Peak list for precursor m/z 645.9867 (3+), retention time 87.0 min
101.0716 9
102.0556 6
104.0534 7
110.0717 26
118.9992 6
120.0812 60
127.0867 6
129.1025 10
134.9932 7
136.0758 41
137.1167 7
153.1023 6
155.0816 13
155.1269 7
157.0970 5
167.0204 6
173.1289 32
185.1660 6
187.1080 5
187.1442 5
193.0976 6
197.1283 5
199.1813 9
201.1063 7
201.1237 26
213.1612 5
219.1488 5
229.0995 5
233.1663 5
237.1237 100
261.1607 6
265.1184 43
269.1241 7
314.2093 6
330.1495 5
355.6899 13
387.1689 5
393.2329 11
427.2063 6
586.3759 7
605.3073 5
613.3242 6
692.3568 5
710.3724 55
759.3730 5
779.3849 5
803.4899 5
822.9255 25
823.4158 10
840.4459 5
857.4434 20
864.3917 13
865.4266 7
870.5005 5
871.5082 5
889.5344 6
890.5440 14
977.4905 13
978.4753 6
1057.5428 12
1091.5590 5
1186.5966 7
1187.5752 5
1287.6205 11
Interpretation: TYVGPMTESLFPGYHTK[Label:13C(6)15N(2)] 99%
Chemical formula: C83[13C]6H130N18[15N]2O26S
Mass error: +2.8 ppm
Share of listed intensity explained: 68%
Backbone bonds with an ion: 8 of 16
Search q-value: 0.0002
Protein's organism: Homo sapiens
Order not shown by the fragments: T1-Y2, V3-T7, S9-L10, G13-Y14, H15-T16
Fragment matches:
m/z 155.1269: y1
m/z 393.2329: y3
m/z 613.3242: y5
m/z 710.3724: y6
m/z 355.6899: y6^2+
m/z 857.4434: y7
m/z 1057.5428: y9
m/z 1186.5966: y10
m/z 265.1184: b2
m/z 137.1167: y1-H2O
m/z 692.3568: y6-H2O
m/z 237.1237: a2
m/z 127.0867: internal-GP-CO
m/z 129.1025: internal-VG-CO
m/z 155.0816: internal-GP
m/z 157.0970: internal-VG
m/z 173.1289: internal-SL-CO
m/z 201.1063: internal-PM-CO
m/z 201.1237: internal-SL
m/z 229.0995: internal-PM
m/z 233.1663: internal-LF-CO
m/z 261.1607: internal-LF
m/z 330.1495: internal-PMT
m/z 387.1689: internal-GPMT
m/z 102.0556: Imm-E
m/z 104.0534: Imm-M
m/z 110.0717: Imm-H
m/z 120.0812: Imm-F
m/z 136.0758: Imm-Y

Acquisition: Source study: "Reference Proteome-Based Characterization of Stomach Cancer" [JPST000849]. The sample analysed here came from Homo sapiens. Quantitative proteomic characterization of stomach (gastric) cancer cell lines using a SILAC-labelled reference proteome as an internal standard. Several gastric cancer cell lines (SNU-1, SNU-5, SNU-16, MKN-45, MKN-74) were analysed with replicates and peptide fractionation. Recorded for this sample: strain: SNU-1; material: cells; health: stomach cancer; fraction: fraction 7. For digestion, trypsin was used. The peptide ions were fragmented by HCD; the mass spectrometer was Q Exactive.